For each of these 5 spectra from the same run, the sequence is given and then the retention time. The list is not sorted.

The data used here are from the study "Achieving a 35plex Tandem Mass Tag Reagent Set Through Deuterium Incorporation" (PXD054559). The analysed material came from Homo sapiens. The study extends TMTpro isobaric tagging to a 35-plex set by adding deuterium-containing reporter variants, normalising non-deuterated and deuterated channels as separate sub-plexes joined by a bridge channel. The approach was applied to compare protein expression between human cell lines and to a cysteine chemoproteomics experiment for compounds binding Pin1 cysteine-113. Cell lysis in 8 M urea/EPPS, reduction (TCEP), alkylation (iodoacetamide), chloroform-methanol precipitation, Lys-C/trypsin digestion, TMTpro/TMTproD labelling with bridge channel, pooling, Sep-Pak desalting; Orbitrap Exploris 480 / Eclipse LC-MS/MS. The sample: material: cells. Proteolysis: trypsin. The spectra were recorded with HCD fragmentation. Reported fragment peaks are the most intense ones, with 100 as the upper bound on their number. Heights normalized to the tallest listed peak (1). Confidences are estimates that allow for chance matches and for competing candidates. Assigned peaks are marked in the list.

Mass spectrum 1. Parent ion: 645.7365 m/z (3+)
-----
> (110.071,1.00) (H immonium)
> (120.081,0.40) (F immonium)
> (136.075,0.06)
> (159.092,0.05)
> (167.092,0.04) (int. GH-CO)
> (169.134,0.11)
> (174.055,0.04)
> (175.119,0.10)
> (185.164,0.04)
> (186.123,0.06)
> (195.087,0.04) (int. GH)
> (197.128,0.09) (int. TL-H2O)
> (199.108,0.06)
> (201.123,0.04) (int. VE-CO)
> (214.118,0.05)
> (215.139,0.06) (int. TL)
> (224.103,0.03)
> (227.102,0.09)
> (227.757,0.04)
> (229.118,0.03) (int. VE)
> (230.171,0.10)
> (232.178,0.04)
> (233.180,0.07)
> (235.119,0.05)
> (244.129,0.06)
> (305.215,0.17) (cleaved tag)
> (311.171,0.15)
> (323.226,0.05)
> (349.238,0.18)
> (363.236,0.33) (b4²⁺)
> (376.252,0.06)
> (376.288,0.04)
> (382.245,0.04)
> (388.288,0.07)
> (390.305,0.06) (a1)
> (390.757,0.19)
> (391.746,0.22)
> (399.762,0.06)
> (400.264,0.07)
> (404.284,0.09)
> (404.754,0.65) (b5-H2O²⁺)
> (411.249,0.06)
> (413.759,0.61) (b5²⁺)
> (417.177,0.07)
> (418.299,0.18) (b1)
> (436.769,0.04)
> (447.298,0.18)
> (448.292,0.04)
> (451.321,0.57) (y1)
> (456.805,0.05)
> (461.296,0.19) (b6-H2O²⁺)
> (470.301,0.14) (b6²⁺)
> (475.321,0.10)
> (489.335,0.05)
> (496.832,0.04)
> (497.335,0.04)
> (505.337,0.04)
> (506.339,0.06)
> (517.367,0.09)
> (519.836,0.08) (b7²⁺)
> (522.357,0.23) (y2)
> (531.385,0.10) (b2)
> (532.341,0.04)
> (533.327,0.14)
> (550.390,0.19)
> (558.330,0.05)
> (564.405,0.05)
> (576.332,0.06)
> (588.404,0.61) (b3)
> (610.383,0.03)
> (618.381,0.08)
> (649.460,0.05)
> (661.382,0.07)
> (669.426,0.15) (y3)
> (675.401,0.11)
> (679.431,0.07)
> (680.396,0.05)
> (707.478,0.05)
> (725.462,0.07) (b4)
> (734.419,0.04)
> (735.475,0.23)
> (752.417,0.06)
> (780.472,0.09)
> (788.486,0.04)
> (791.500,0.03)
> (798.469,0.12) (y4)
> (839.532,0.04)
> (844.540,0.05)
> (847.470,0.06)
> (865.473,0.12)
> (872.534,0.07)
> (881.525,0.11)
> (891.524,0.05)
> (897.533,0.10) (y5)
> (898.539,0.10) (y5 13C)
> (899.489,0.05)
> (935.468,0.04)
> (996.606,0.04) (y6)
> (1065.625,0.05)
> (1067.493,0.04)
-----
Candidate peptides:
1. [+304.2071]-LLGHTLVVEFAK[+304.2071] - 99%
Elution time: 81.5 minutes

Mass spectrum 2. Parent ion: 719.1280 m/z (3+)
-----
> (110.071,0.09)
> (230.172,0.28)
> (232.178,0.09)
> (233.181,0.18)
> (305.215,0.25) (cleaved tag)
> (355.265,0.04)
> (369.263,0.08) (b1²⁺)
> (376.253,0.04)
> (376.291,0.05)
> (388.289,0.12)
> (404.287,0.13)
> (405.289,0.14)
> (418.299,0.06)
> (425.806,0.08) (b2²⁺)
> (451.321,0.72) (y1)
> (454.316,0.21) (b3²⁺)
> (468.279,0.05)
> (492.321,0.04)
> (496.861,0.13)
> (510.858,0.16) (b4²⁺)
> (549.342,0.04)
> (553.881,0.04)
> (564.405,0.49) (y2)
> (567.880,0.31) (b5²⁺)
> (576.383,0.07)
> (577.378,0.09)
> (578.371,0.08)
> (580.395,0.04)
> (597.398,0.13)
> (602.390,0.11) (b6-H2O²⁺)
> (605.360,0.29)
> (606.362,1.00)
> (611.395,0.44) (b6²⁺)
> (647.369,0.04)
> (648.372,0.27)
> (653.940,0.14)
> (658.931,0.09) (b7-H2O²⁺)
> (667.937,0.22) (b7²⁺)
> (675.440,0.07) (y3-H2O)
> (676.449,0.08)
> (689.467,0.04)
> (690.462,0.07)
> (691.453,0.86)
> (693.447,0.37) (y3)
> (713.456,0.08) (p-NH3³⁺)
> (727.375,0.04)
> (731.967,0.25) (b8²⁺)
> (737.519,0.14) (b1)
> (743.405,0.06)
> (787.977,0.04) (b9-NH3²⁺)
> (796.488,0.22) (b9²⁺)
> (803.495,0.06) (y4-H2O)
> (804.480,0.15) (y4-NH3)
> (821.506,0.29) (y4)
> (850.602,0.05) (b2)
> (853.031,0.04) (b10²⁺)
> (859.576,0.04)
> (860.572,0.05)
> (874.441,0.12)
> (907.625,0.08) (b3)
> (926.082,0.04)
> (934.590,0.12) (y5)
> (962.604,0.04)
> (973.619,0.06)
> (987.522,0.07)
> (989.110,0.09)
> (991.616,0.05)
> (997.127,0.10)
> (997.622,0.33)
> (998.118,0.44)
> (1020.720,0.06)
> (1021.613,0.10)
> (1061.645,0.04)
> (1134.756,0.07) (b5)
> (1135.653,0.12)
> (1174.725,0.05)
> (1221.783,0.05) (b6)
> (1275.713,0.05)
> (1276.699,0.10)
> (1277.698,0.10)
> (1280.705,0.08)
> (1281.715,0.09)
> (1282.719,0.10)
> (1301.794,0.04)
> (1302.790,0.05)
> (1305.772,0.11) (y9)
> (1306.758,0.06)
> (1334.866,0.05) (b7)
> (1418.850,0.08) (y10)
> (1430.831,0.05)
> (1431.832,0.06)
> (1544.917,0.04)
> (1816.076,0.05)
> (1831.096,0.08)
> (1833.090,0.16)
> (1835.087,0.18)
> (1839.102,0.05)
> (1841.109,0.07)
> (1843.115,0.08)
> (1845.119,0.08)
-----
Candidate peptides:
1. [+304.2071]-K[+304.2071]LGINSLQELK[+304.2071] - 99%
Elution time: 64.4 minutes

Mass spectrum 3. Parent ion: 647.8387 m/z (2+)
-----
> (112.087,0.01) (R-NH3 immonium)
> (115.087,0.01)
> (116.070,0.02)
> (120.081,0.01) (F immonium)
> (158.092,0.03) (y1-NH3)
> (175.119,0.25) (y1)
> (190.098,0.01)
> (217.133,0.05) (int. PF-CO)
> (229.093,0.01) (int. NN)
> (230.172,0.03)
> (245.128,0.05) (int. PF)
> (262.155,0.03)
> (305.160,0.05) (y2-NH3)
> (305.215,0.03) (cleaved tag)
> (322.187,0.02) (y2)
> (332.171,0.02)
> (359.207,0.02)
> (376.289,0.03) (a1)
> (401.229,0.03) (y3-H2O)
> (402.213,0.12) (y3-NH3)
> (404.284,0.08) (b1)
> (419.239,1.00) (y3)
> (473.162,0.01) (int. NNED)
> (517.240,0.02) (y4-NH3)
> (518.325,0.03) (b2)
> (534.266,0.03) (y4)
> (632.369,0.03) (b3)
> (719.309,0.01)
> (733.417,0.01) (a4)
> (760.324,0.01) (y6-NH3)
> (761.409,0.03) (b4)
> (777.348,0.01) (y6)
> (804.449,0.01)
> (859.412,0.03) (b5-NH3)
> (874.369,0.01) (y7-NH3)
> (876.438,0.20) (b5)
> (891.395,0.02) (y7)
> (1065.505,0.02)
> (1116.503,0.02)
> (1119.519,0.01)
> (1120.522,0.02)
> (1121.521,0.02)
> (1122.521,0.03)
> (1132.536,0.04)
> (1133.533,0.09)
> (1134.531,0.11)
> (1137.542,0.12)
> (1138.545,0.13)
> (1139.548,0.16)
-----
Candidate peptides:
1. [+304.2071]-VNNEDPFR - 99%
Elution time: 26.3 minutes

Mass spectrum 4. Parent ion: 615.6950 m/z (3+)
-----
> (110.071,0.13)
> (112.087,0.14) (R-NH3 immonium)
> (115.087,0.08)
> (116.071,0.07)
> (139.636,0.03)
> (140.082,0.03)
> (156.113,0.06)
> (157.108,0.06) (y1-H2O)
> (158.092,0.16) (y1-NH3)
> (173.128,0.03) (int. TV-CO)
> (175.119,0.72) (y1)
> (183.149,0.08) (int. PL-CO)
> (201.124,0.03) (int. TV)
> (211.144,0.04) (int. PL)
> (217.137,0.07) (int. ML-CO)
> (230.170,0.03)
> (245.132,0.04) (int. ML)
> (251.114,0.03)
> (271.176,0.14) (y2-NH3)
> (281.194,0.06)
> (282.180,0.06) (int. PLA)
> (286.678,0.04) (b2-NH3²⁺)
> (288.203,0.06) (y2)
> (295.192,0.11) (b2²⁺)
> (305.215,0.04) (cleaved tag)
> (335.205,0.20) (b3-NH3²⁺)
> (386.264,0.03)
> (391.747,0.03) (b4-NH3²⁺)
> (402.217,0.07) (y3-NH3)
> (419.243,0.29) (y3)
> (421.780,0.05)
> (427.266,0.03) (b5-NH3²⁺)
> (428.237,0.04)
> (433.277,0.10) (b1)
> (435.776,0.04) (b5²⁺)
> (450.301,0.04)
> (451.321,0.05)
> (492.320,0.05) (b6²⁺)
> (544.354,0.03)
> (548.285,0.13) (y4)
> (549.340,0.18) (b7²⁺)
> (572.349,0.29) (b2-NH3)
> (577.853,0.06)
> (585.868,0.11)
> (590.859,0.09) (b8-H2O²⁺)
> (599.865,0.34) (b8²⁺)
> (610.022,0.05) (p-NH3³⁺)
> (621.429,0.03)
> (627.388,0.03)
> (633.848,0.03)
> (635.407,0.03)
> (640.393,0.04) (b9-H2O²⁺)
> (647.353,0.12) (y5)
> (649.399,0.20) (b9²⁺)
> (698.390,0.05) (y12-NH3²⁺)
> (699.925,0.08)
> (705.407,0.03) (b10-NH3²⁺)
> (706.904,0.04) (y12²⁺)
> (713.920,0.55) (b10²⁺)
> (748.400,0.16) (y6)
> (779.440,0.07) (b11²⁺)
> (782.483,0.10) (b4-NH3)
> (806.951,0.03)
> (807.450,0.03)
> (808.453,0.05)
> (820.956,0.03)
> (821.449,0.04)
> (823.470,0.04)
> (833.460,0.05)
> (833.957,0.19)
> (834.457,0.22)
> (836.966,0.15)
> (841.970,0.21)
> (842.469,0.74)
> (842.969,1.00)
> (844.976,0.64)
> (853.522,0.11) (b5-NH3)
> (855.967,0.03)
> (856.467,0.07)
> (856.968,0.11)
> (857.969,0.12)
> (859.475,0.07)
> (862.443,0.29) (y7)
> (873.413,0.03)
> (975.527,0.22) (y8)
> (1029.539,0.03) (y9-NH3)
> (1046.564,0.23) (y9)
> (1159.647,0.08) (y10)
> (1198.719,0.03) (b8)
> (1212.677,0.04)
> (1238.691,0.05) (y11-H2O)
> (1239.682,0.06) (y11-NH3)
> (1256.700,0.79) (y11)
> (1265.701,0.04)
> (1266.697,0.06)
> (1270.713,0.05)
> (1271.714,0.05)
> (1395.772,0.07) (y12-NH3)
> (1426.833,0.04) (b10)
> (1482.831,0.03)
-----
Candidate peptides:
1. [+304.2071]-QRPLALNTVEMLR - 99%
Elution time: 53.2 minutes

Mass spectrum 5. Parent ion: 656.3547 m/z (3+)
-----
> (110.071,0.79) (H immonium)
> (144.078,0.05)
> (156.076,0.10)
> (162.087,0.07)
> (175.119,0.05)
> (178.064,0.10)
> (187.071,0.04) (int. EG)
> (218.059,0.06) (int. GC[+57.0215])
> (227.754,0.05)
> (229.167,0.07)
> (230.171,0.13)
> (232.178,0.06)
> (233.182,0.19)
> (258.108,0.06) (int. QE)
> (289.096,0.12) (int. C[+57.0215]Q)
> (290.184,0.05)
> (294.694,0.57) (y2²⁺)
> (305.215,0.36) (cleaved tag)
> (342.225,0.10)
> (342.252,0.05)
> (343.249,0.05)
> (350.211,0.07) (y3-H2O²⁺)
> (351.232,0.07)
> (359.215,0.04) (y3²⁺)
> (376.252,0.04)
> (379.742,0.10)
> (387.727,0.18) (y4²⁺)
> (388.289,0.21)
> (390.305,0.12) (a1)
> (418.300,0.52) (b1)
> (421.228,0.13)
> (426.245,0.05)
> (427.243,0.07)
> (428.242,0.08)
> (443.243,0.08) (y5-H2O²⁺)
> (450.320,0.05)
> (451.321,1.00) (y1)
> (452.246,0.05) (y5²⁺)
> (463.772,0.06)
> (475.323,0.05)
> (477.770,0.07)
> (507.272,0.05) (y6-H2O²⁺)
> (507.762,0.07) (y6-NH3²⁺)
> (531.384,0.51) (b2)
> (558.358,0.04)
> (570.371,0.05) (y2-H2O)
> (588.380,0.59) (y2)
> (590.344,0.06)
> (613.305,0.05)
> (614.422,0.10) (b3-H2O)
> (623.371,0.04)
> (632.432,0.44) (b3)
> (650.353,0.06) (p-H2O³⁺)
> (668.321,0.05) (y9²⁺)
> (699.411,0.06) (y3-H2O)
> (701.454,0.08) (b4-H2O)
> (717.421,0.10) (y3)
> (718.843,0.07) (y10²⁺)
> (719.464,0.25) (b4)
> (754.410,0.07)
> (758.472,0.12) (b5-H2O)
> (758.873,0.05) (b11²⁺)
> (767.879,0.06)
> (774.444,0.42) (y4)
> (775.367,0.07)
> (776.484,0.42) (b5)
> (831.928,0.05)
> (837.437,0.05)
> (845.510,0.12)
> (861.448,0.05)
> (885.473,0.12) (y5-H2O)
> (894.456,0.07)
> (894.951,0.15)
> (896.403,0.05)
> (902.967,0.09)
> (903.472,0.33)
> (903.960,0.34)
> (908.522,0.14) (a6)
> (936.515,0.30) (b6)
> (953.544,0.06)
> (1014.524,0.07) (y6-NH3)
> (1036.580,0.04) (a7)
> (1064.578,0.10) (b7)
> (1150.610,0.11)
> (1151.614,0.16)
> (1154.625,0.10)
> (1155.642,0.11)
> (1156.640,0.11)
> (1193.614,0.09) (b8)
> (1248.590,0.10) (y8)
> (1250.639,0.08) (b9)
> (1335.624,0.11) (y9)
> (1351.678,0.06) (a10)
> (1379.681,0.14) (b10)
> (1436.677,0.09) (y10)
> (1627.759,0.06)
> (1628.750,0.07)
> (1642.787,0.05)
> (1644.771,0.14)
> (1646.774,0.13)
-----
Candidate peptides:
1. [+304.2071]-LLTSGC[+57.0215]QEGEHK[+304.2071] - 99%
Elution time: 26.3 minutes